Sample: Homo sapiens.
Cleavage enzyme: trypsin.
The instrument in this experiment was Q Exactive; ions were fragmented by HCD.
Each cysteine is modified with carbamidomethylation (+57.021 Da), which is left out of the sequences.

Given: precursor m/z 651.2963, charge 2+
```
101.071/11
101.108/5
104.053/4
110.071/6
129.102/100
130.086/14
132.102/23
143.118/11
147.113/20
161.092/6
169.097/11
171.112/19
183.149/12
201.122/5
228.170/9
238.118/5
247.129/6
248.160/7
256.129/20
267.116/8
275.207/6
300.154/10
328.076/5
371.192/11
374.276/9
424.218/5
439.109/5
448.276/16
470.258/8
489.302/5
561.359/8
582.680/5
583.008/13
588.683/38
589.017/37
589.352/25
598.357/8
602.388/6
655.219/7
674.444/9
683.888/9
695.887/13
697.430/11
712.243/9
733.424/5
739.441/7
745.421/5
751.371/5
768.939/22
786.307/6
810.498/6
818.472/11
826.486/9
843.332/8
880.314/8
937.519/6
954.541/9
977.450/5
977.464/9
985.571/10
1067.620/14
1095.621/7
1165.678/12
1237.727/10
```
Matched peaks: {"132.102": "y1", "169.097": "b2-H2O", "247.129": "y2", "256.129": "b3-H2O", "371.192": "b4", "424.218": "b5-H2O", "786.307": "y7-NH3", "843.332": "y8-NH3"}
Peptide: VSSPAGPTEDNDL
P(correct): 85%
Modified residues: none
Chemical formula: C53H84N14O24
Precursor error: -0.2 ppm
Matched intensity: 12%
Cleavages seen: 3 of 12
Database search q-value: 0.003
Taxon: Homo sapiens
Order taken from the database: V1-P4, A5-N11